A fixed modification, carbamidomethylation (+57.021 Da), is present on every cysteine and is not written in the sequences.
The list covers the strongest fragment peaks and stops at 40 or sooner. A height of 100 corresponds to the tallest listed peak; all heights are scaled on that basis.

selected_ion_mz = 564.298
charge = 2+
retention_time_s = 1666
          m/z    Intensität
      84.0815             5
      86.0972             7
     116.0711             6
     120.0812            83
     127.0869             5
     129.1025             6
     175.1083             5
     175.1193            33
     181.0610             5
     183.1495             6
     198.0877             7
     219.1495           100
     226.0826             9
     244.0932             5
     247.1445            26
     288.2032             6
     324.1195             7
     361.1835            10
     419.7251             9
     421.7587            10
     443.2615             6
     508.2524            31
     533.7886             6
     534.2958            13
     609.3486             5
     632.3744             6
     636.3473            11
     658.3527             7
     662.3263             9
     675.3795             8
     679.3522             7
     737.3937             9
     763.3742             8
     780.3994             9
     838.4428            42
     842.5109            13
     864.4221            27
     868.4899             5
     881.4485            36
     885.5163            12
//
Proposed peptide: FVTTK[Carbamyl]FADR (confidence 0.90)
Elemental formula: C51H78N14O15
Calculated mass: 1126.5771 Da
Share of listed intensity explained: 69%
Cleavages seen: 7 of 8
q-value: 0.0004
Protein's organism: Candidatus Nitrospira
Order not fixed by the main ion series: F1-V2
Interpreted peaks: 120.08 -> imm(F), 175.12 -> y(1), 219.15 -> a(2), 247.14 -> b(2), 361.18 -> y(3), 419.73 -> b(7) 2+, 508.25 -> y(4), 662.33 -> y(5)-NH3, 679.35 -> y(5), 763.37 -> y(6)-NH3, 780.40 -> y(6), 838.44 -> b(7), 864.42 -> y(7)-NH3, 881.45 -> y(7)

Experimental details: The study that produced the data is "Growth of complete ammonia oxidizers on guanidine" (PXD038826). The origin of the sample is Candidatus Nitrospira inopinata. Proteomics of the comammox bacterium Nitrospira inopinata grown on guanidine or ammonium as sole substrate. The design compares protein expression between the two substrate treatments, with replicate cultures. Enzymatic digestion was performed using trypsin. Acquisition details: instrument Q Exactive HF, fragmentation HCD.